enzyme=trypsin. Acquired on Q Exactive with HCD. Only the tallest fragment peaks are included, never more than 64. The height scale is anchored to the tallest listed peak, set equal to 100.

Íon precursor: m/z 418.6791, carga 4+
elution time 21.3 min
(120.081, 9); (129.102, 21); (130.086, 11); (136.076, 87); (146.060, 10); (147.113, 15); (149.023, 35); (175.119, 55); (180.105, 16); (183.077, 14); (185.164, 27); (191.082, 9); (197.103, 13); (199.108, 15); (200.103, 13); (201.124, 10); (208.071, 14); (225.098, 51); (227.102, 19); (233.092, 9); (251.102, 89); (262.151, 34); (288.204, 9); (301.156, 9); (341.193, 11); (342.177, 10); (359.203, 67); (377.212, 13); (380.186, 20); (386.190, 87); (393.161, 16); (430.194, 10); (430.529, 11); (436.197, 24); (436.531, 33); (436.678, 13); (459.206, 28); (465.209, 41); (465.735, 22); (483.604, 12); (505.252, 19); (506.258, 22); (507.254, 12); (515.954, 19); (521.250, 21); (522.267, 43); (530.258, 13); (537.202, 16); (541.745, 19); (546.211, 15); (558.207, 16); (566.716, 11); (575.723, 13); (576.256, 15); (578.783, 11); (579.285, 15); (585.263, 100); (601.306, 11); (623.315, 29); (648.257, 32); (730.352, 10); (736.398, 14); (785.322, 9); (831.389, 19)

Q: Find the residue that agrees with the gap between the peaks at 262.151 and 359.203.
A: The separation is 97.052, consistent with proline (P) at residue mass 97.053.

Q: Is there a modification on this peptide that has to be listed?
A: No modification to report.

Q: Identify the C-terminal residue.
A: R = arginine.

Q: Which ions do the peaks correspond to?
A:
175.12  y1
262.15  y2
359.20  y3
180.11  y3++
522.27  y4
541.75  y9++
585.26  y10++
436.20  y11+++
465.21  y12+++
575.72  b10++
341.19  y3-H2O
342.18  y3-NH3
576.26  y10-H2O++
566.72  b10-H2O++
251.10  a2
197.10  int SH-CO
225.10  int SH
136.08  imm. Y
436.53  y11+++ M+1

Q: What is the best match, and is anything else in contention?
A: DYSHSSSRDDYPSR (99%)

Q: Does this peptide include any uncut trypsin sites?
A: Cleavage did not occur after R8; the total is 1.

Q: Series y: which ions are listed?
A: y1, y2, y3, y4, y9, y10, y11 and y12.